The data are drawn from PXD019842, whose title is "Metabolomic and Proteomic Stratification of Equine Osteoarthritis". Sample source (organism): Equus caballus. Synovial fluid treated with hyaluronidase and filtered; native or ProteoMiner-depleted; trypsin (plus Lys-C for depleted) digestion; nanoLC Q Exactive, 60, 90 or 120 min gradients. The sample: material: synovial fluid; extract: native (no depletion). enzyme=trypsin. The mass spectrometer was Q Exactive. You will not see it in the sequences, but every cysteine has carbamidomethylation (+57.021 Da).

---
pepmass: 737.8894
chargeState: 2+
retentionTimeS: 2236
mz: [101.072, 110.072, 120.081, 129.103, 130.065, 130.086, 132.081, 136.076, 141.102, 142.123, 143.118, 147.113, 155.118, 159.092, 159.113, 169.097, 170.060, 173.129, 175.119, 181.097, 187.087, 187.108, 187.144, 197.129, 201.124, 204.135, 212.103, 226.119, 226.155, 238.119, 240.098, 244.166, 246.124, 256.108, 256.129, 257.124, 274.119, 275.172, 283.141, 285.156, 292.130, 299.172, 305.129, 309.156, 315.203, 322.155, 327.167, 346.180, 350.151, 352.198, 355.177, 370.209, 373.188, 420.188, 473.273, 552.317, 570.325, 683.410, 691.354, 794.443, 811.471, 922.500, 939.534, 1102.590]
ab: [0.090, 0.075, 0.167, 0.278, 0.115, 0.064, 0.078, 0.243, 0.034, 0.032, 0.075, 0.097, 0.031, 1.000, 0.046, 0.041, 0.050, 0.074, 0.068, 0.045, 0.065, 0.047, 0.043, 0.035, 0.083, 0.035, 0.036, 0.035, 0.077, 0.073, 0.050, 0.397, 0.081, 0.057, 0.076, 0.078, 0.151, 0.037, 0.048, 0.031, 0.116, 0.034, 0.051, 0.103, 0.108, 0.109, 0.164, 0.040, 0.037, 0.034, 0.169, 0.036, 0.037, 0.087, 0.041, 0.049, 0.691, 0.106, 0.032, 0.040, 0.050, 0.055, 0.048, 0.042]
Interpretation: VSWYQQIPGTAPK
Probability correct: 99%
Runners-up: n/a
Modified residues: none | Molecular formula: C69H103N17O19 | Matched intensity: 75% | Cleavages seen: 10 of 12 | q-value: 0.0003 | Protein match: Immmunoglobulin lambda light chain variable region (IGL, A0A0A1E9A8) | Position in protein: 52-64 | Measured neutral mass: 1473.764 Da
Peak labels: 101.072 (imm(Q)) | 129.103 (y1-H2O) | 130.086 (y1-NH3) | 136.076 (imm(Y)) | 147.113 (y1) | 159.092 (imm(W)) | 159.113 (a2) | 169.097 (b2-H2O) | 187.108 (b2) | 226.155 (y2-H2O) | 238.119 (internal-PGT-H2O) | 244.166 (y2) | 246.124 (internal-SW-CO) | 256.108 (internal-SW-H2O) | 256.129 (internal-PGT) | 257.124 (internal-QQ) | 274.119 (internal-SW) | 292.130 (internal-YQ) | 315.203 (y3) | 322.155 (internal-WY-CO) | 327.167 (internal-PGTA) | 350.151 (internal-WY) | 355.177 (b3-H2O) | 370.209 (internal-QQI) | 373.188 (b3) | 420.188 (internal-YQQ) | 473.273 (y5) | 552.317 (y6-H2O) | 570.325 (y6) | 683.410 (y7) | 794.443 (y8-NH3) | 811.471 (y8) | 922.500 (y9-NH3) | 939.534 (y9) | 1102.590 (y10)